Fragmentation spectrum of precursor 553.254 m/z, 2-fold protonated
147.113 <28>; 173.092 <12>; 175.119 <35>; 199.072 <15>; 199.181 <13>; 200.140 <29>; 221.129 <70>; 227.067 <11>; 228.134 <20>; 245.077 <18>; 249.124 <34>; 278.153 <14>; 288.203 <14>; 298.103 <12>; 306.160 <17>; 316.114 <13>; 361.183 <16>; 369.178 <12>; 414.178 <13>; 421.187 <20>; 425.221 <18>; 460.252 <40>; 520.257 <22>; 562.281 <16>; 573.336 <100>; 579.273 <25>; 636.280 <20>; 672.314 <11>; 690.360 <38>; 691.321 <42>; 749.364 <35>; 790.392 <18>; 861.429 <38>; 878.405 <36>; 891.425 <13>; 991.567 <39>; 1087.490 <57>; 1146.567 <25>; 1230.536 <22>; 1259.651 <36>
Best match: EDAVEHFMK (0.99)
Modified residues: none | Molecular formula: C48H72N12O16S | Matched intensity: 23% | Backbone bonds with an ion: 7 of 8 | Precursor neutral mass: 1104.493 Da
Annotation: y1 at 147.113, y2 at 278.153, y3 at 425.221, y4 at 562.281, y5 at 691.321, y6 at 790.392, y7 at 861.429, b2 at 245.077, b3 at 316.114, b2-18 at 227.067, b3-18 at 298.103, int. EHF at 414.178

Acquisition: Species: Mus musculus. The peptides result from digestion with trypsin. The instrument in this experiment was Q Exactive HF. These are deconvoluted peaks, so an ion of higher charge, the precursor included, can appear at its 1+ m/z.